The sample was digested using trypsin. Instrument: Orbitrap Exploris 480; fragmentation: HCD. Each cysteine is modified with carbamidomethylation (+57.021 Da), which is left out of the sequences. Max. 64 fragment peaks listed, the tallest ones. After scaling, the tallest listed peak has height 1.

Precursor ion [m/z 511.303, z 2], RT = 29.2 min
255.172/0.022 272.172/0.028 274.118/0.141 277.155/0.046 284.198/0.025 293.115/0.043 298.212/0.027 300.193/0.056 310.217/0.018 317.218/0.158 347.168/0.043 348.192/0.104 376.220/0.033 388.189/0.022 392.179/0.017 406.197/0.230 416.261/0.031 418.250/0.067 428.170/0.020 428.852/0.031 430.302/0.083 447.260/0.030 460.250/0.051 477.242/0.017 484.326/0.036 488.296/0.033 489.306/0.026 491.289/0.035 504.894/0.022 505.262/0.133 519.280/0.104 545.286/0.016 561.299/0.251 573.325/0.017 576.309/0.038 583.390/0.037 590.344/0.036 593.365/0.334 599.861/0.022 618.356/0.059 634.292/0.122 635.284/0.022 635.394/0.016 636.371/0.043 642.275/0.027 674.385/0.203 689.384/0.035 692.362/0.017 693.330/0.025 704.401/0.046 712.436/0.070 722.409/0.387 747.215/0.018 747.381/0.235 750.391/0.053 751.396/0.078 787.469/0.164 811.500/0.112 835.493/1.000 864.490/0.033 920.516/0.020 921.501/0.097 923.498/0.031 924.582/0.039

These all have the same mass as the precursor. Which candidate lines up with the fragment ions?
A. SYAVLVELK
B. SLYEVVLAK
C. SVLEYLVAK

C fits best.

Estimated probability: 90%
Fragment ions:
y3	317.218
y4	430.302
y5	593.365
y6	722.409
y7	835.493
y7^2+	418.250
b3	300.193
y6-H2O	704.401
int(LVA)	284.198
int(YLV)	376.220
int(LEY-H2O)	388.189
int(LEY)	406.197
int(YLVA)	447.260
int(VLEY)	505.262
int(LEYL)	519.280